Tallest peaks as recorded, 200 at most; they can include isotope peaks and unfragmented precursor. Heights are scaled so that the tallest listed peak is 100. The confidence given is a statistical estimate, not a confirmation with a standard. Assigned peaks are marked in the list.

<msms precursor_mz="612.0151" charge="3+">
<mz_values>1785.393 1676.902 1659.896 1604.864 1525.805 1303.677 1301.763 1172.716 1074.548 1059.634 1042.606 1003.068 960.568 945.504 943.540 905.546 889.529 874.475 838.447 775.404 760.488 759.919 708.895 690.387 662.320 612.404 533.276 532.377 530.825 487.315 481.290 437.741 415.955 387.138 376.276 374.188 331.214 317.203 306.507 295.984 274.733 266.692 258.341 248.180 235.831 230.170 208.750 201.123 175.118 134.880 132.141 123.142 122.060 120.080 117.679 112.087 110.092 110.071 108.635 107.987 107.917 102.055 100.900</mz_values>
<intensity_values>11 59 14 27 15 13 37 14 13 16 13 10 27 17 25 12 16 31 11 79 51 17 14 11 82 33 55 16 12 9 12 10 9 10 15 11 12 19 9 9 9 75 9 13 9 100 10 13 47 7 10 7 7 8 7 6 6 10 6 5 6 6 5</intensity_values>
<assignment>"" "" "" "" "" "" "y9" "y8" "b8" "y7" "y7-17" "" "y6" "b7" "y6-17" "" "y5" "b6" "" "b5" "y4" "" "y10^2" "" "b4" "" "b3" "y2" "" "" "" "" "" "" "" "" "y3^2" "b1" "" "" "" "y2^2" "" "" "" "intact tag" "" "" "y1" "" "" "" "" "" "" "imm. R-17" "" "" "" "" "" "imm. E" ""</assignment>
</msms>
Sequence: [TMT6plex]-STDELVAEVEK[TMT6plex]R
Conf.: 99%
Share of listed intensity explained: 61% | Observed mass: 1833.023 Da | Order not fixed by the main ion series: none

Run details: Sample organism: Canis lupus familiaris. Time-resolved APEX2 proximity proteomics of ZO-1 in MDCK-II cells after a calcium switch, to follow how tight junction composition changes during belt assembly. Samples are compared with the calcium-depleted state (time zero) using TMT10plex labelling. The sample: strain: MDCK-II. The protein sample was treated with trypsin for digestion. The instrument used was Orbitrap Fusion Lumos.